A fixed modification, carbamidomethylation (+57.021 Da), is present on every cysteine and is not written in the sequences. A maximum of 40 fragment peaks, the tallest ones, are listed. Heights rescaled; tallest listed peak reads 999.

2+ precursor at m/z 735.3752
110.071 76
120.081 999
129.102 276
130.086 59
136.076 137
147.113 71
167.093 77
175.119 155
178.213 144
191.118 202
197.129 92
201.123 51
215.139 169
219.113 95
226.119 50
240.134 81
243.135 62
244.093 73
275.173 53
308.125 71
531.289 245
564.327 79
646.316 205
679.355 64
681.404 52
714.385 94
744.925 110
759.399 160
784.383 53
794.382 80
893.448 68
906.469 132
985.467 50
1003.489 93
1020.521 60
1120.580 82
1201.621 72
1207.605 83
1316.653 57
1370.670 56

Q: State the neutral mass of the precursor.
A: The calculation (m/z − 1.00728) × 2 returns 1468.736 Da.

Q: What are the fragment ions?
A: y1 +R at 175.119, y4 +NFK at 564.327, y5 +N(+0.98) at 679.355, y6 +D at 794.382, y7 +V at 893.448, y9 +NL at 1120.580, y10 +S at 1207.605, y11 +Y at 1370.670, immonium F at 120.081, immonium Y at 136.076

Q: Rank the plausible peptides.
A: VYSNLVDN(+0.98)NFKR (fairly confident, 95%)

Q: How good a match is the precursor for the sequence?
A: The expected m/z is 735.3728, making the error +3.3 ppm.

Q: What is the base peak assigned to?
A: The m/z 120.081 peak is immonium F, meaning the immonium ion of phenylalanine.

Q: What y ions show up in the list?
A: y1, y4, y5, y6, y7, y9, y10 and y11.

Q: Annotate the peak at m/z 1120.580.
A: m/z 1120.580 is assigned as y9, that is, the last 9 residues (NLVDNNFKR), charge 1+.